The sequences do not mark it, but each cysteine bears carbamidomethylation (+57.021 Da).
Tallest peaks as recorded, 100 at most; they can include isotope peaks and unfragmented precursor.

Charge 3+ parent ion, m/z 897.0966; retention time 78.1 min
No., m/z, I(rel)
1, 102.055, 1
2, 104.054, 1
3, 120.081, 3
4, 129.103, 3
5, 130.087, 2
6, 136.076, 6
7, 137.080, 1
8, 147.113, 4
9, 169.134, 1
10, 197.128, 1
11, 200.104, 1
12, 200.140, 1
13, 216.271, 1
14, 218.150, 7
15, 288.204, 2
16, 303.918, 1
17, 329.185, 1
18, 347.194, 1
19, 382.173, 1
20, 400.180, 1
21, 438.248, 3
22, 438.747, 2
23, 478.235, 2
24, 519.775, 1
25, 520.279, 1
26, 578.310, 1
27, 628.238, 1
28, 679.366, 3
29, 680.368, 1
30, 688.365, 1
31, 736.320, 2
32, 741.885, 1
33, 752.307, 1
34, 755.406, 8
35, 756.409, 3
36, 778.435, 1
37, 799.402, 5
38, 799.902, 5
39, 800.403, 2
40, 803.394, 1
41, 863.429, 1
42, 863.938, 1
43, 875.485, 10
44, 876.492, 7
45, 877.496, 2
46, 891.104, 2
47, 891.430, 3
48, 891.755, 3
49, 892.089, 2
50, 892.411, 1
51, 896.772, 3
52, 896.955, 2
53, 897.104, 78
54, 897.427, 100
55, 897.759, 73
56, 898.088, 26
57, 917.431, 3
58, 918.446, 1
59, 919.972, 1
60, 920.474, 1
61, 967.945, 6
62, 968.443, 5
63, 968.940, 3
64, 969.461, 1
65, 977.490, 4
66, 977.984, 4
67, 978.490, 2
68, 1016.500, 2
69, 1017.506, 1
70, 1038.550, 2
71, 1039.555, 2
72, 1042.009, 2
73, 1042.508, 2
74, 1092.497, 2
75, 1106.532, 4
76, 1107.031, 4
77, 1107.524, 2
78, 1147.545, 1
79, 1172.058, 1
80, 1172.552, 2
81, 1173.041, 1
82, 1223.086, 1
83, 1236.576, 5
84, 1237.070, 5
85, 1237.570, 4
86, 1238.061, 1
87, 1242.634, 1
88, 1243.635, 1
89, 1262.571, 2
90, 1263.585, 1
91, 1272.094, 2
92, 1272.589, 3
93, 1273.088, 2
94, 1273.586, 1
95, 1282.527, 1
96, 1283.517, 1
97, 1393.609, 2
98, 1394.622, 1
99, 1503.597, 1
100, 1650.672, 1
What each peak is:
147.113 y1
218.150 y2
347.194 y3
478.235 y4
736.320 y6
1092.497 y9
967.945 y16++
755.406 b6
741.885 b12++
799.402 b13++
863.429 b14++
919.972 b15++
977.490 b16++
1042.009 b17++
1106.532 b18++
1172.058 b19++
1236.576 b20++
1272.094 b21++
129.103 y1-H2O
130.087 y1-NH3
200.140 y2-H2O
329.185 y3-H2O
891.104 precursor-H2O+++
891.430 precursor-NH3+++
897.104 precursor+++
102.055 Imm-E
104.054 Imm-M
756.409 b6 M+1
799.902 b13++ M+1
800.403 b13++ M+2
863.938 b14++ M+1
920.474 b15++ M+1
968.443 y16++ M+1
968.940 y16++ M+2
977.984 b16++ M+1
978.490 b16++ M+2
1042.508 b17++ M+1
1107.031 b18++ M+1
1107.524 b18++ M+2
1172.552 b19++ M+1
1237.070 b20++ M+1
1237.570 b20++ M+2
1238.061 b20++ M+3
1272.589 b21++ M+1
1273.088 b21++ M+2
1273.586 b21++ M+3
Plausible peptides:
1. LRQLEDERNSLQDQLDEEMEAK [confident, 99%]
PTMs: none; Elemental formula: C109H181N33O44S; Theoretical neutral mass: 2688.2661 Da; Mass error: +0.7 ppm; Cleavages seen: 11 of 21; Protein: Myosin-11 (Myh11, O08638); Organism: Mus musculus; Order taken from the database: L1-D6, E7-Q12

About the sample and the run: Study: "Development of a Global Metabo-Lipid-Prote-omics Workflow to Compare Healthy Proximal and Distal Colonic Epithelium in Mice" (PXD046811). Sample: Mus musculus. Sample conditions: genotype: wild type; health: healthy. Peptides were generated by digestion with trypsin. Peptides were fragmented with HCD and the spectra were recorded on Q Exactive HF-X.